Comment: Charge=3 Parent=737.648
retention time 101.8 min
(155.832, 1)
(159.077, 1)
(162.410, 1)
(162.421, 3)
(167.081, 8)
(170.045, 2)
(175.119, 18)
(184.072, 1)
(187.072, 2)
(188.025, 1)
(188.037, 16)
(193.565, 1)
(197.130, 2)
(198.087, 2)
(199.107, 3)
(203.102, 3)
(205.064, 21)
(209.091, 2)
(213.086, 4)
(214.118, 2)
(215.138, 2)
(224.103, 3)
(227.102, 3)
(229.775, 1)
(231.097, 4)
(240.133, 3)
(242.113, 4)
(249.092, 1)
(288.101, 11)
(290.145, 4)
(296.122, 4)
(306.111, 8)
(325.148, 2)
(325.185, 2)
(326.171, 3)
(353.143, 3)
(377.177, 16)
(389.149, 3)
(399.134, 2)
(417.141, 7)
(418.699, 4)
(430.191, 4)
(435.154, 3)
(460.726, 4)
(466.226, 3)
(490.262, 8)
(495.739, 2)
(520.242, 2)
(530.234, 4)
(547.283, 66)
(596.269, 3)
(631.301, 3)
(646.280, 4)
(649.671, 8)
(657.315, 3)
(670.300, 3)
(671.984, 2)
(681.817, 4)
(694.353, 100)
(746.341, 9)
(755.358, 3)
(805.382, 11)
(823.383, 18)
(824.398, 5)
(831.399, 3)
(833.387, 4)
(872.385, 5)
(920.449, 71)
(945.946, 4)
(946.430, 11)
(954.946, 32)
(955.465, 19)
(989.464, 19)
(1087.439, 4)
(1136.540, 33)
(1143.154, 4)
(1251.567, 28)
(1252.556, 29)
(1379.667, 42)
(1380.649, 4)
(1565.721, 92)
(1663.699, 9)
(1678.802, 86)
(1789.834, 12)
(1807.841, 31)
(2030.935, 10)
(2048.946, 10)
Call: GM[Oxidation]TELGEKDFS[Phospho]PEFGLSDR, secure, 99%
PTMs: oxidation on M2 and phosphorylation on S11
Elemental formula: C91H140N23O37PS
Bonds covered: 12 of 18
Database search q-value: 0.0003
Measured neutral mass: 2209.922 Da
Order taken from the database: G1-M2, G6-F10, P12-E13
Annotation:
694.353,y6
1565.721,y14-H3PO4
1678.802,y15-H3PO4
920.449,y8
547.283,y5
1379.667,y12-H3PO4
1136.540,y10-H3PO4
954.946,y17-H3PO4++
1807.841,y16-H3PO4
1251.567,y11-H3PO4
205.064,b2
989.464,y9-H3PO4
175.119,y1
377.177,y3
805.382,y7-H2O
288.101,b3-H2O
1663.699,y14
306.111,b3
490.262,y4
417.141,b4-H2O
242.113,b3-CH4SO
213.086,internal TE-H2O
460.726,y8++
1087.439,y9
290.145,y2
231.097,internal TE
430.191,internal GEKD
199.107,internal PE-CO
227.102,internal PE
203.102,internal TE-CO
435.154,b4
670.300,b7-CH4SO
520.242,internal EKDF
187.072,internal GE
209.091,internal PE-H2O
249.092,internal M[Oxidation]T
159.077,internal GE-CO

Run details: The sample was taken from Carassius carassius. Conditions of this sample: material: brain; extract: phosphopeptides (TiO2 enrichment). Cleaved with trypsin. Instrument = Q Exactive.